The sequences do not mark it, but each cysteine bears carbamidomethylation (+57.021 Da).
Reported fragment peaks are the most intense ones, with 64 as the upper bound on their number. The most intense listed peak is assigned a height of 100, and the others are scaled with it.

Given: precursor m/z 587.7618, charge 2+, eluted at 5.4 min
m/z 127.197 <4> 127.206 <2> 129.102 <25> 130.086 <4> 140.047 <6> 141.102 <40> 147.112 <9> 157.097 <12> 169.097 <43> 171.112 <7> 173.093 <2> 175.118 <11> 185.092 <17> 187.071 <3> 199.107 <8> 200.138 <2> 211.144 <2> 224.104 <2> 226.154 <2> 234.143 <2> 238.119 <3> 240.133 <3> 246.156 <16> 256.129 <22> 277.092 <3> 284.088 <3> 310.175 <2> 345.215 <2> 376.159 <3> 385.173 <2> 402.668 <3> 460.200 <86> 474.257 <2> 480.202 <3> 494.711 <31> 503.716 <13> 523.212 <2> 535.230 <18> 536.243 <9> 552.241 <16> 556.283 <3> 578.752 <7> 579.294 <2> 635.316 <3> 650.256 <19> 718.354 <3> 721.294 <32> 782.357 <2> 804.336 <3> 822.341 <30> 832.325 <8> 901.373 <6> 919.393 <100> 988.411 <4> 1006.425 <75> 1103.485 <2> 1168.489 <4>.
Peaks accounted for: 175.118 (y1+), 246.156 (y2+), 535.230 (y4+), 650.256 (y5+), 721.294 (y6+), 822.341 (y7+), 919.393 (y8+), 460.200 (y8++), 1006.425 (y9+), 503.716 (y9++), 1103.485 (y10+), 552.241 (y10++), 169.097 (b2+), 256.129 (b3+), 804.336 (y7-H2O+), 402.668 (y7-H2O++), 988.411 (y9-H2O+), 494.711 (y9-H2O++), 238.119 (b3-H2O+), 141.102 (a2+), 578.752 (parent-H2O++), 157.097 (int(PS-CO)), 171.112 (int(PT-CO)), 173.093 (int(TA)), 185.092 (int(PS)), 187.071 (int(AD)), 199.107 (int(PT)), 385.173 (int(PTAD))
Leading candidate: APSPTADCEAR
P(correct): 99%
Modifications: only the fixed ones
Elemental formula: C46H75N15O19S
Theoretical neutral mass: 1173.5084 Da
Mass error: +0.5 ppm
Share of listed intensity explained: 84%
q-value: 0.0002
Protein: ShKT domain-containing protein (AWC38_SpisGene19751, A0A2B4REE3)
Precursor neutral mass: 1173.509 Da
Order not fixed by the main ion series: C8-E9

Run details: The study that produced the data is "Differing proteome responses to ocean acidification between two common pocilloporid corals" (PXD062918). The sample originates from Stylophora pistillata. Digestion: trypsin. MS/MS fragmentation: HCD.